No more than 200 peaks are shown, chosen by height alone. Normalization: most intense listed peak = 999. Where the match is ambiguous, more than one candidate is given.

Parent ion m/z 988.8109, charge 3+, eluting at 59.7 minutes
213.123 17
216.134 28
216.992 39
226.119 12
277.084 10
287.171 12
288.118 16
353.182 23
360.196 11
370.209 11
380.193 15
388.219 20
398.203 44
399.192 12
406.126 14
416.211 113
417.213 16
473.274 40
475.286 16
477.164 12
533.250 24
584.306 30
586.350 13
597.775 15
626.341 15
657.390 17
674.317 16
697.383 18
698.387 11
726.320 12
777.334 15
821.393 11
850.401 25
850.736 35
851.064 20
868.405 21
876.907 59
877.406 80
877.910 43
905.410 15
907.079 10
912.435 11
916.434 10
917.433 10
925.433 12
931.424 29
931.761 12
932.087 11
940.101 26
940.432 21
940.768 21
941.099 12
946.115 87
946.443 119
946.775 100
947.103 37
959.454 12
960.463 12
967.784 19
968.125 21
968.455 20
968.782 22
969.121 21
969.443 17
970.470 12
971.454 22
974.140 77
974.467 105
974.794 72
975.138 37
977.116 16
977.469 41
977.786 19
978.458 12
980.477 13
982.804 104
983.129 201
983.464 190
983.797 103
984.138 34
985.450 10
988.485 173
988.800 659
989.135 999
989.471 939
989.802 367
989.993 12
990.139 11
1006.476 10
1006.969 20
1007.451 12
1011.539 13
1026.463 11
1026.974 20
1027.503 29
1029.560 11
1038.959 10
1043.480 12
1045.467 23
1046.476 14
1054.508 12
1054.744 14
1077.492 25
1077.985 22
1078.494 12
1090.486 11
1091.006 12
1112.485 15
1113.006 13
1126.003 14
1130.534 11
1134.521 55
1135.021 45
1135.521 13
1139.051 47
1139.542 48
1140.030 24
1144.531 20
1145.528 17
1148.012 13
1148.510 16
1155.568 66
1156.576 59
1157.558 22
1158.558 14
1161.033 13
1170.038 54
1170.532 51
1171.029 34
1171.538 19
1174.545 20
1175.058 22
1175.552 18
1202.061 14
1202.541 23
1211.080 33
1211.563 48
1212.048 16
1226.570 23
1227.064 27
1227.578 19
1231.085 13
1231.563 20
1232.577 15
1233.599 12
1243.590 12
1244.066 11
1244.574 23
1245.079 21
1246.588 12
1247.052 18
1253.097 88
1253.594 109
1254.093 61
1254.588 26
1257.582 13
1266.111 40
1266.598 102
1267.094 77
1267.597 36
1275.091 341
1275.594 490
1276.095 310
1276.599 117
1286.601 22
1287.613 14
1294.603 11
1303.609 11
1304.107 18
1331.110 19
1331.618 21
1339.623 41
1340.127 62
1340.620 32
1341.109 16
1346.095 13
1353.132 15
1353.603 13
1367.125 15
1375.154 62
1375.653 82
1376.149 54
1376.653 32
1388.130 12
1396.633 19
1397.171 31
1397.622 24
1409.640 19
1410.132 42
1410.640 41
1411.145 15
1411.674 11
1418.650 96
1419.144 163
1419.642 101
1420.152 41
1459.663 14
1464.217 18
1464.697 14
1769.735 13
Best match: KSAEPLANTVLASETEEEGNAQALGPTAK and a potassium ion in place of a proton (+37.956 Da), position not fixed by the fragments (fairly high, 90%)
From protein: Treacle protein (Tcof1, O08784); Observed mass: 2963.411 Da
Explained peaks: 989.135 [parent³⁺ isotope] | 989.471 [parent³⁺ 2nd isotope] | 988.800 [parent³⁺] | 1275.594 [b_25²⁺ isotope] | 989.802 [parent³⁺ 3rd isotope] | 1275.091 [b_25²⁺] | 1276.095 [b_25²⁺ 2nd isotope] | 1419.144 [y_28²⁺ isotope] | 1276.599 [b_25²⁺ 3rd isotope] | 416.211 [b_4] | 982.804 [parent-H2O³⁺] | 1266.598 [b_25-NH3²⁺] | 1419.642 [y_28²⁺ 2nd isotope] | 1418.650 [y_28²⁺] | 1375.653 [y_27²⁺ isotope] | 877.406 [b_17-NH3²⁺] | 1267.094 [b_25-NH3²⁺ isotope] | 1340.127 [y_26²⁺ isotope] | 1375.154 [y_27²⁺] | 1134.521 [y_22²⁺] | 1376.149 [y_27²⁺ 2nd isotope] | 1170.038 [y_23²⁺] | 1170.532 [y_23²⁺ isotope] | 1135.021 [y_22²⁺ isotope] | 398.203 [b_4-H2O] | 877.910 [b_17-NH3²⁺ isotope] | 1410.132 [y_28-NH3²⁺] | 1420.152 [y_28²⁺ 3rd isotope] | 1410.640 [y_28-NH3²⁺ isotope] | 1339.623 [y_26²⁺] | 1266.111 [b_25-H2O²⁺] | 473.274 [y_5] | 1267.597 [b_25-NH3²⁺ 2nd isotope] | 1171.029 [y_23²⁺ 2nd isotope] | 1376.653 [y_27²⁺ 3rd isotope] | 1340.620 [y_26²⁺ 2nd isotope] | 216.134 [b_2] | 1227.064 [y_24²⁺ isotope] | 1077.492 [y_21²⁺] | 1226.570 [y_24²⁺] | 1077.985 [y_21²⁺ isotope] | 1331.618 [y_26-NH3²⁺ isotope] | 388.219 [a_4] | 1026.974 [y_20²⁺] | 1171.538 [y_23²⁺ 3rd isotope] | 1331.110 [y_26-NH3²⁺] | 1409.640 [b_28²⁺] | 697.383 [b_7] | 969.443 [b_18²⁺] | 657.390 [y_7] | 288.118 [int(SAE)] | 417.213 [b_4 isotope] | 777.334 [y_15²⁺] | 626.341 [b_6] | 597.775 [y_12²⁺] | 1411.145 [y_28-NH3²⁺ 2nd isotope] | 1126.003 [y_22-NH3²⁺] | 1011.539 [b_10] | 1769.735 [y_17] | 586.350 [y_6] | 1161.033 [y_23-H2O²⁺] | 1135.521 [y_22²⁺ 2nd isotope] | 399.192 [b_4-NH3] | 1246.588 [b_24²⁺] | 287.171 [b_3] | 1078.494 [y_21²⁺ 2nd isotope] | 370.209 [int(QALG)] | 698.387 [b_7 isotope] | 1090.486 [b_21²⁺]

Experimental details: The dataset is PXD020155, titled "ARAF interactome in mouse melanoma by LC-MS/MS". Taxon: Mus musculus. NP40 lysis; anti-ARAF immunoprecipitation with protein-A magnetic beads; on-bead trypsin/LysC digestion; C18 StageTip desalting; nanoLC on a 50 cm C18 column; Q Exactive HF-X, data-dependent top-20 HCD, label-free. Sample details: strain: NRAS-mutated mouse melanoma cells; material: cultured melanoma cells; medium: HAM F-12 with 10% fetal bovine serum; extract: anti-ARAF immunoprecipitation, on-bead tryptic digest. The peptides come from proteins digested with trypsin. Precursors were fragmented using HCD; instrument: Q Exactive HF-X.